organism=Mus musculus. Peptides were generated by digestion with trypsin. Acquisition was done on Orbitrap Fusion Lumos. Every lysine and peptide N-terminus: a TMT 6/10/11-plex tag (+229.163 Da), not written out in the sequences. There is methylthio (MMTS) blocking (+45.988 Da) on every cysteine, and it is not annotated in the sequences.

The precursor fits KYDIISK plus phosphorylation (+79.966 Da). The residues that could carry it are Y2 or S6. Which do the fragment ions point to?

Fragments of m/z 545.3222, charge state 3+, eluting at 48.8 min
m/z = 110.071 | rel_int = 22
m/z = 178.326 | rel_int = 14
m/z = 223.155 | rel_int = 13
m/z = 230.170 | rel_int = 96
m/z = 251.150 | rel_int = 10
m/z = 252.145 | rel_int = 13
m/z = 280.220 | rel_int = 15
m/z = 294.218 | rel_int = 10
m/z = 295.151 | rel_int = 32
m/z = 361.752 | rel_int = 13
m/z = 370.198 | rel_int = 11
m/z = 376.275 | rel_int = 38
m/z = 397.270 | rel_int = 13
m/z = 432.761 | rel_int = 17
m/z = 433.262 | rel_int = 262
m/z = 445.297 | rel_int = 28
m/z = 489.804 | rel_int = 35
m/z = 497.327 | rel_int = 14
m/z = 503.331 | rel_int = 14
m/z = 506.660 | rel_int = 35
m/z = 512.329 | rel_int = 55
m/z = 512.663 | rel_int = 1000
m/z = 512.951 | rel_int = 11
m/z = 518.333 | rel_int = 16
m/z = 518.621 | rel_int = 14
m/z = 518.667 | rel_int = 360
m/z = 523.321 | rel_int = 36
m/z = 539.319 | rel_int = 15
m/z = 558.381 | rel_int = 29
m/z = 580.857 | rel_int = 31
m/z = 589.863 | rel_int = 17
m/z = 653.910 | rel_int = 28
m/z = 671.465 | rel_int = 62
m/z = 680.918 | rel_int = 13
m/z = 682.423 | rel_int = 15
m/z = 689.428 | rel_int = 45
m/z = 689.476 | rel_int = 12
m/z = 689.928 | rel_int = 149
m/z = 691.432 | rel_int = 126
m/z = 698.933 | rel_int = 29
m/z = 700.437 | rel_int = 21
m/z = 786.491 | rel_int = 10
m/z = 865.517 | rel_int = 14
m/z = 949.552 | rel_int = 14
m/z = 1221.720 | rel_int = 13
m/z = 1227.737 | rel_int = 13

The peptide is KYDIIS(+79.97)K; the site is S6. S6, not Y2, is consistent with b(3)^2+ at 433.262, b(4)^2+ at 489.804 and b(3) at 865.517.

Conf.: 99%
Peak identities: 376.28 (y(1)); 294.22 (b(1)^2+); 865.52 (b(3)); 433.26 (b(3)^2+); 489.80 (b(4)^2+); 445.30 (y(2)-H3PO4); 223.16 (y(2)-H3PO4^2+); 558.38 (y(3)-H3PO4); 671.47 (y(4)-H3PO4); 786.49 (y(5)-H3PO4); 949.55 (y(6)-H3PO4); 580.86 (b(6)-H3PO4^2+); 512.66 (prec-H3PO4^3+); 539.32 (prec-H2O^3+); 230.17 (cleaved tag)